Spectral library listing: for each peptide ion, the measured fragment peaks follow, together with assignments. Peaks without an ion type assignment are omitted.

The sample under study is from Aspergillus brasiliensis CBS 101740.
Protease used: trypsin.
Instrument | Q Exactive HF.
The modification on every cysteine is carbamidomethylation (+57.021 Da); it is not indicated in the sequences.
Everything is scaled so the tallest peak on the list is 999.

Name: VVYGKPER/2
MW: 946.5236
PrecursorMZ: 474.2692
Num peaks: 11
72.081 547 imm(V)
136.076 418 imm(Y)
171.149 999 a2
175.118 366 y1
186.124 145 int(GK)
199.145 427 b2
375.200 597 y6(2+)
401.215 380 y3
424.737 149 y7(2+)
586.331 458 y5
749.395 920 y6
P(correct): 99%

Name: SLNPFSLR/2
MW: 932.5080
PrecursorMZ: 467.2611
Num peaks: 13
70.066 246 imm(P)
86.097 488 imm(L/I)
87.056 267 imm(N)
120.081 255 imm(F)
173.128 999 a2
175.118 193 y1
201.123 350 b2
288.205 80 y2
310.179 127 y5(2+)
375.231 130 y3
522.299 135 y4
619.353 599 y5
733.405 274 y6
P(correct): 99%